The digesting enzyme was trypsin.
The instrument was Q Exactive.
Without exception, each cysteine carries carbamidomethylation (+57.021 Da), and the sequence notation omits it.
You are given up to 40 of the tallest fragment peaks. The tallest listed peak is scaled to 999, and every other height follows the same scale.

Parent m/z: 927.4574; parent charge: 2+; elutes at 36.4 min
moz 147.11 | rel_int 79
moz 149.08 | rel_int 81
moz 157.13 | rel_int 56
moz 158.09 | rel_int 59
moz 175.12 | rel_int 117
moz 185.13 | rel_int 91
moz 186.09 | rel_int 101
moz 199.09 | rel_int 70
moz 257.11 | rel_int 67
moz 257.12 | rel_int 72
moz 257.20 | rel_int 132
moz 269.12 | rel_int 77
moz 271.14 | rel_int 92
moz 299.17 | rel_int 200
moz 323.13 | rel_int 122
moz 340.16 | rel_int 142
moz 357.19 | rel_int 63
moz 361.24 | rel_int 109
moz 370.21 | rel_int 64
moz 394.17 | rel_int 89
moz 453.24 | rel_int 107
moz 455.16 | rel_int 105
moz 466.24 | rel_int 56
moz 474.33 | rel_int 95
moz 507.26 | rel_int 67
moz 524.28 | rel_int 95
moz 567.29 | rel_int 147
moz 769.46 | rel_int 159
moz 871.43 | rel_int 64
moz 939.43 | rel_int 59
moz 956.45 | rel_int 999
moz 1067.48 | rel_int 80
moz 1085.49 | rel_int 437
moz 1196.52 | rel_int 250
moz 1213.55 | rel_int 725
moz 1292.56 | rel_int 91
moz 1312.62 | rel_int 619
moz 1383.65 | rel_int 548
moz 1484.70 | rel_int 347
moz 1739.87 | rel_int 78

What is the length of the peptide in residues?
The peptide has 17 residues.

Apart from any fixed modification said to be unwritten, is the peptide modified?
No, none.

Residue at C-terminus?
Arginine, symbol R.

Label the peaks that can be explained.
175.12 [y1], 466.24 [y4], 567.29 [y5], 956.45 [y8], 1085.49 [y9], 1213.55 [y10], 1312.62 [y11], 1383.65 [y12], 1484.70 [y13], 185.13 [b2], 299.17 [b3], 370.21 [b4], 158.09 [y1-NH3], 939.43 [y8-NH3], 1067.48 [y9-H2O], 1196.52 [y10-NH3], 453.24 [b5-H2O], 524.28 [b6-H2O], 157.13 [a2], 186.09 [AN internal], 257.12 [ANA internal]

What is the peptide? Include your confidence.
LANATAVQEPYETFSGR
Confidence: 99%
Not ruled out: none found

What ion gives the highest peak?
The ion at m/z 956.45 is y8, corresponding to the last 8 residues (PYETFSGR), charge 1+.

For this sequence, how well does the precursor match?
With a calculated m/z of 927.4550, the error comes to +2.5 ppm.